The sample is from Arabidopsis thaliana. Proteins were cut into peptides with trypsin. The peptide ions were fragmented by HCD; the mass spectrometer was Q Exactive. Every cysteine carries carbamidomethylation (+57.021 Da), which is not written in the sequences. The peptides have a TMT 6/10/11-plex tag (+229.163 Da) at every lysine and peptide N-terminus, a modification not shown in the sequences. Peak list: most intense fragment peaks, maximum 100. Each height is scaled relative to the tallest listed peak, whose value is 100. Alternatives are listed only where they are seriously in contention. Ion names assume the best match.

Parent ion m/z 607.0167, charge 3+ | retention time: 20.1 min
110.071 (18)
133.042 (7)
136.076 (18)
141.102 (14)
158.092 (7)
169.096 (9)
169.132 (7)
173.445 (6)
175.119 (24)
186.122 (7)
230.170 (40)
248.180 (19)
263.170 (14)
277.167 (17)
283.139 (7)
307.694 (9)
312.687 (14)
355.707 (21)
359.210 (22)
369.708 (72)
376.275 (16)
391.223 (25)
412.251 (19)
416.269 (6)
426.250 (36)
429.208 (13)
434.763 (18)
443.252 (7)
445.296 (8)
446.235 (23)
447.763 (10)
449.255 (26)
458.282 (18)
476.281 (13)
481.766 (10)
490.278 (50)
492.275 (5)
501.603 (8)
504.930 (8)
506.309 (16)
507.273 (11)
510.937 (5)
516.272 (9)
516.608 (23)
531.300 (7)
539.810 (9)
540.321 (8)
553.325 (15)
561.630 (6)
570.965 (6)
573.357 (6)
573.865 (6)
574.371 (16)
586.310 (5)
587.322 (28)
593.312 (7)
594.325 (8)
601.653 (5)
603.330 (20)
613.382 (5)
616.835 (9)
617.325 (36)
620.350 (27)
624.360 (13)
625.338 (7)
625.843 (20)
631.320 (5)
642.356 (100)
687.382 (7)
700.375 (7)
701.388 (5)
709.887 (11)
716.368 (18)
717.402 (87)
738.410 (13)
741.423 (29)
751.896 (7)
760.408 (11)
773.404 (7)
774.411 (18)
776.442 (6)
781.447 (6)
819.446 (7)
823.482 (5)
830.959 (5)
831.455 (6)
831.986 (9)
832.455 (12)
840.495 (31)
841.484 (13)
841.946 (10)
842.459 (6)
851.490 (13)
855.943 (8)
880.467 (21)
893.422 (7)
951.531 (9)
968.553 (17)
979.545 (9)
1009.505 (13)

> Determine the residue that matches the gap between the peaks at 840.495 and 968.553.
It works out to 128.058, which fits glutamine (Q) (residue mass 128.059).

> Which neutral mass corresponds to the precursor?
Taking the proton mass 1.00728 off the m/z and then multiplying by 3 gives 1818.028 Da.

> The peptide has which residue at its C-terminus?
R = arginine.

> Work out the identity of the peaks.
{"642.356": "y_6", "369.708": "b_5^2", "490.278": "b_7^2", "230.170": "intact tag", "426.250": "b_6^2", "840.495": "y_8", "741.423": "y_7", "175.119": "y_1", "446.235": "y_4", "110.071": "imm H", "968.553": "y_9", "277.167": "b_3^2", "553.325": "b_3", "312.687": "b_4^2", "624.360": "b_4", "738.410": "b_5", "851.490": "b_6", "429.208": "y_4-NH3", "481.766": "b_7-NH3^2", "951.531": "y_9-NH3", "979.545": "b_7", "539.810": "b_8^2", "531.300": "b_8-NH3^2", "158.092": "y_1-NH3", "416.269": "b_2"}

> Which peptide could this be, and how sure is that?
VSHANLQVVPVPSSR [99%]

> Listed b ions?
b2, b3, b4, b5, b6, b7 and b8.